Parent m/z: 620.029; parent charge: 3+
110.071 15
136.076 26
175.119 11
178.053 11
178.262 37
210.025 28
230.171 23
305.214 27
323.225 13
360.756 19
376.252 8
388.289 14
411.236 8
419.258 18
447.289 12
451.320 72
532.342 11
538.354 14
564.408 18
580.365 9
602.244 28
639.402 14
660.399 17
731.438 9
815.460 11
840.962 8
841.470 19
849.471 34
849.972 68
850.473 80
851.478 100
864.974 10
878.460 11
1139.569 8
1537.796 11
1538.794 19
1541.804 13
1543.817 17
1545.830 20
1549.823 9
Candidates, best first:
- [TMTpro]-NLQAEYDRLK[TMTpro] - 0.99
Mods: a TMTpro tag on the N-terminus and a TMTpro tag on K10; Chemical formula: C70[13C]14H138N18[15N]4O24; Calculated monoisotopic mass: 1857.0605 Da; Bonds covered: 7 of 9; Protein: Dystrophin (Dmd, P11531); Protein positions: 3512-3521; Taxon: Mus musculus; Precursor neutral mass: 1857.065 Da; Order not fixed by the main ion series: E5-D7
Annotated peaks:
mz,ion
451.320,y1
305.214,intact tag
136.076,immonium Y
360.756,y3^2+
564.408,y2
419.258,b1
660.399,b3
532.342,b2
731.438,b4

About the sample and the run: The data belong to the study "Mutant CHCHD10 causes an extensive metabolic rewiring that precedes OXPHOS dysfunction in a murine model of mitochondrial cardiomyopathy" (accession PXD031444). This sample is of Mus musculus origin. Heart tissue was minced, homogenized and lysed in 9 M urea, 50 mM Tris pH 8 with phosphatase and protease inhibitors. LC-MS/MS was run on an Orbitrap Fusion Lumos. Experimental condition: material: heart. The protease here was trypsin. The instrument in this experiment was Orbitrap Fusion Lumos; ions were fragmented by HCD.